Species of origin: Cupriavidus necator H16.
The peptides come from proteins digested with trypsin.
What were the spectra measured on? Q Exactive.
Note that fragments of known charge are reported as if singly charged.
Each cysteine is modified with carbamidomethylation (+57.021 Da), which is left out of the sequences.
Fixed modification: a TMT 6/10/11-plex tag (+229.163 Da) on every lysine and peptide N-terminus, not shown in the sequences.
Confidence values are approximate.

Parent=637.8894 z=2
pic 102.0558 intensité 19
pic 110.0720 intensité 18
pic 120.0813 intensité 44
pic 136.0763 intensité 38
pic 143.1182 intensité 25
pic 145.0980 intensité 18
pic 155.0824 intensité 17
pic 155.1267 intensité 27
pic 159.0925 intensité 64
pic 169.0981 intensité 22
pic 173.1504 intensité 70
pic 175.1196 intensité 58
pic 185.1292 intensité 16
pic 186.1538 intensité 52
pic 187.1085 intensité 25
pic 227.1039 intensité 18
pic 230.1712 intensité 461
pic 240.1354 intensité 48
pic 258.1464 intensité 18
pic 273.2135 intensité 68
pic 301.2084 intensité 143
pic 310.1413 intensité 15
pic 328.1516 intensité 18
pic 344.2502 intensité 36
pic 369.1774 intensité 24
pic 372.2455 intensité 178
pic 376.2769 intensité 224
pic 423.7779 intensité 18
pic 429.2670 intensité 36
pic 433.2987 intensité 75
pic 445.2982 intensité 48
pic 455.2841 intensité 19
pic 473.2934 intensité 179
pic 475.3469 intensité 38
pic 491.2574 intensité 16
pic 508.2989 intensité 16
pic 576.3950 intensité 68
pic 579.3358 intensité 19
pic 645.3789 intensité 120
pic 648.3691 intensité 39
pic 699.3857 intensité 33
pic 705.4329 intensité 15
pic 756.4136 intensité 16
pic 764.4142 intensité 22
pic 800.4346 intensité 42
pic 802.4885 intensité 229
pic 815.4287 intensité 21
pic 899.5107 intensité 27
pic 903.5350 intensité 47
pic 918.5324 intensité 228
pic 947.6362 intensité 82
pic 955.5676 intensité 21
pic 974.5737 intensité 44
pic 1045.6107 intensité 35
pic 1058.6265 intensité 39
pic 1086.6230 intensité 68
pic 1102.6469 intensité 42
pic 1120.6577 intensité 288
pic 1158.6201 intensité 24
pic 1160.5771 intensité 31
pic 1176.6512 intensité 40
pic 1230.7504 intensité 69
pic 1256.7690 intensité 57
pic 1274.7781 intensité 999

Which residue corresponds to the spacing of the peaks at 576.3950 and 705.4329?
A residue mass of 129.0426, that of glutamate (E), matches the observed gap of 129.0379.

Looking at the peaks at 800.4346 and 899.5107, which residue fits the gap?
gap=99.0761; residue=valine (V); residue mass=99.0684

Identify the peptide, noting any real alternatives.
AATPETVK (confidence 0.99)

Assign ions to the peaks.
102.06 immonium E | 230.17 whole tag | 273.21 a1 | 301.21 b1 | 310.14 internal TPE-H2O | 328.15 internal TPE | 344.25 a2 | 372.25 b2 | 376.28 y1 | 445.30 a3 | 455.28 b3-H2O | 473.29 b3 | 475.35 y2 | 576.40 y3 | 699.39 b5 | 705.43 y4 | 800.43 b6 | 802.49 y5 | 899.51 b7 | 903.54 y6 | 974.57 y7 | 1274.78 precursor

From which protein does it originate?
NAD(P) transhydrogenase subunit alpha part 1 (pntAa3, Q0K718), residues 17 to 24 (shared; other genes: 2).

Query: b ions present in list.
b1, b2, b3, b5, b6 and b7.

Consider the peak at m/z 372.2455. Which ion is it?
The peak at m/z 372.2455 comes from b2, that is, the first 2 residues (AA), charge 1+.

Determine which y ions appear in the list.
y1, y2, y3, y4, y5, y6 and y7.